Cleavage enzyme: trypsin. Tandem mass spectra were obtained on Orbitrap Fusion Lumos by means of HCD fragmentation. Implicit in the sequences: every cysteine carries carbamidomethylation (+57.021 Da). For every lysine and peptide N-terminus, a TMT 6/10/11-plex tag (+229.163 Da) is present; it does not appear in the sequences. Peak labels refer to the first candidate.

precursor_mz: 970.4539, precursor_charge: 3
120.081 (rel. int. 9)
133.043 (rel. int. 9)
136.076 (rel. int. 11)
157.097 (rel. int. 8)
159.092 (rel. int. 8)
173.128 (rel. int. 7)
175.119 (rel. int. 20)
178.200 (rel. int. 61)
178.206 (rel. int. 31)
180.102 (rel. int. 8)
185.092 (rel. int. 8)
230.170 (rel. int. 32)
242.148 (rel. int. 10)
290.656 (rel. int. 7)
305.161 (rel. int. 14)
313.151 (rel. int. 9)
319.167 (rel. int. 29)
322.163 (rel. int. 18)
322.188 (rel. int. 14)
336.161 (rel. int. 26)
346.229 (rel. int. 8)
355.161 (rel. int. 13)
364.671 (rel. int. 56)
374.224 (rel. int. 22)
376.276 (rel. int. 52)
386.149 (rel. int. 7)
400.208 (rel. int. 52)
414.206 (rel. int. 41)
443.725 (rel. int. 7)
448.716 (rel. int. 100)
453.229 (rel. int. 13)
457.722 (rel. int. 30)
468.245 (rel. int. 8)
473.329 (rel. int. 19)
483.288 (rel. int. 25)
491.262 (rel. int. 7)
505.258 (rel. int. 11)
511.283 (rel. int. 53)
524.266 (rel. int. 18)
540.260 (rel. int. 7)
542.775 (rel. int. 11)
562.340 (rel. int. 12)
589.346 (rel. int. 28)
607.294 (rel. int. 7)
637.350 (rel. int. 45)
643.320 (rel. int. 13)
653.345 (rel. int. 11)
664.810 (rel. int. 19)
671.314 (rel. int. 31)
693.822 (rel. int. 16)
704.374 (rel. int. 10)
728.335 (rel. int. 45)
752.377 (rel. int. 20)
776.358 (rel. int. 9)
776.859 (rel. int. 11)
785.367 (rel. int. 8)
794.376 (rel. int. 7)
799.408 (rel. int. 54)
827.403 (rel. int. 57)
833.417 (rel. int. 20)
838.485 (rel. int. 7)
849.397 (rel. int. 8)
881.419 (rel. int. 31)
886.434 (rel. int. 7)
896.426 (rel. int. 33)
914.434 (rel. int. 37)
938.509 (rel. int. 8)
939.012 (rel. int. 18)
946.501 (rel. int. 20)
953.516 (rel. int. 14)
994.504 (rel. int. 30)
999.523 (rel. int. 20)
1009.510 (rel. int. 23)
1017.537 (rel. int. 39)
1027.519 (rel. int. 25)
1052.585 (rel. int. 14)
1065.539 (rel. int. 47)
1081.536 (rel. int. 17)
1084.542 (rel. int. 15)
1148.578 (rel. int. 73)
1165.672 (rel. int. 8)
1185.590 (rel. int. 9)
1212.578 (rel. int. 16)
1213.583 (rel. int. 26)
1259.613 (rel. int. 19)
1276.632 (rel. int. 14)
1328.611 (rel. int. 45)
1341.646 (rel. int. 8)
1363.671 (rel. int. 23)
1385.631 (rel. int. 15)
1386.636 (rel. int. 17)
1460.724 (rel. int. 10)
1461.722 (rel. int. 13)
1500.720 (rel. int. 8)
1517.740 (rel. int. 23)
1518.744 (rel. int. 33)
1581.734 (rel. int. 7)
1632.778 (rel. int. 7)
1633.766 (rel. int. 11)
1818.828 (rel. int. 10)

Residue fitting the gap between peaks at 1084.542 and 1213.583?
The gap equals 129.041 and corresponds to glutamate (E), which has a residue mass of 129.043.

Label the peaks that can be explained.
120.081 is imm. F | 133.043 is imm. C(cam) | 157.097 is internal-GV | 175.119 is y_1 | 185.092 is internal-PS | 230.170 is whole tag | 305.161 is y_2-17 | 313.151 is internal-PSQ | 322.188 is y_2 | 336.161 is b_4^2+ | 346.229 is a_2 | 364.671 is b_5^2+ | 374.224 is b_2 | 414.206 is b_6^2+ | 448.716 is b_7-18^2+ | 453.229 is y_3 | 457.722 is b_7^2+ | 483.288 is a_3 | 505.258 is b_8-18^2+ | 511.283 is b_3 | 524.266 is y_4 | 542.775 is b_9^2+ | 607.294 is b_10^2+ | 637.350 is y_5 | 643.320 is a_4 | 664.810 is b_11^2+ | 671.314 is b_4 | 728.335 is b_5 | 752.377 is y_6 | 776.358 is b_14-18^2+ | 776.859 is b_14-18^2+ 13C | 785.367 is b_14^2+ | 799.408 is a_6 | 827.403 is b_6 | 849.397 is b_15^2+ | 881.419 is y_7 | 896.426 is b_7-18 | 914.434 is b_7 | 994.504 is y_8 | 999.523 is a_8 | 1009.510 is b_8-18 | 1027.519 is b_8 | 1065.539 is y_9 | 1084.542 is b_9 | 1148.578 is y_10-64 | 1185.590 is a_10 | 1212.578 is y_10 | 1213.583 is b_10 | 1276.632 is y_11-64 | 1328.611 is b_11 | 1363.671 is y_12-64 | 1385.631 is b_12 | 1386.636 is b_12 13C | 1460.724 is y_13-64 | 1461.722 is y_13-64 13C | 1517.740 is y_14-64 | 1518.744 is y_14-64 13C | 1581.734 is y_14 | 1632.778 is y_15-64 | 1818.828 is y_17-64

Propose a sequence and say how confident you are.
GSHCGVSIGEDGPSQM[Oxidation]ALEDLAMFR, firm